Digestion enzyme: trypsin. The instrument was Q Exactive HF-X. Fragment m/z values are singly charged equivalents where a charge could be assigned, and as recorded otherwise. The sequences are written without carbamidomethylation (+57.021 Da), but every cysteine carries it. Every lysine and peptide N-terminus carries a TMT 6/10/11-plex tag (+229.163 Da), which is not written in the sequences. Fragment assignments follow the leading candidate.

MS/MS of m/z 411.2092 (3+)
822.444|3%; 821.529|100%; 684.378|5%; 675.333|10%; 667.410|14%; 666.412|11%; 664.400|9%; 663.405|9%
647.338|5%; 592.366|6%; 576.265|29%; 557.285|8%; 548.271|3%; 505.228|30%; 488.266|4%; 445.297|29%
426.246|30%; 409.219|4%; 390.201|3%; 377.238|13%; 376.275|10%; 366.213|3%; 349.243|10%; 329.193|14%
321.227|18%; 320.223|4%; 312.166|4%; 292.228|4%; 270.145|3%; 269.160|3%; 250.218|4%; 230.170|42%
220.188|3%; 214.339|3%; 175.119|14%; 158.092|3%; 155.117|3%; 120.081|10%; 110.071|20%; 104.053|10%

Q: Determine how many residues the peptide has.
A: 9 residues in total.

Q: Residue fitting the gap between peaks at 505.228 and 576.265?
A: For a gap of 71.037, the match is alanine (A), with residue mass 71.037.

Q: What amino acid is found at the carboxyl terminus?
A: Residue: arginine (R).

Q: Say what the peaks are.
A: 104.053: immonium M | 158.092: y1-NH3 | 175.119: y1 | 230.170: cleaved tag | 312.166: y3-NH3 | 329.193: y3 | 390.201: b1 | 409.219: y4-NH3 | 426.246: y4 | 505.228: b2 | 548.271: a3 | 557.285: y5 | 576.265: b3 | 647.338: a4 | 675.333: b4

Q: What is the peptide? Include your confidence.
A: CDAVMPPGR - 99%

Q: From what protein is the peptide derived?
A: Epidermal growth factor receptor kinase substrate 8-like protein 1 (EPS8L1, Q8TE68), residues 107 to 115.

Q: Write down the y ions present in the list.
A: y1, y3, y4 and y5.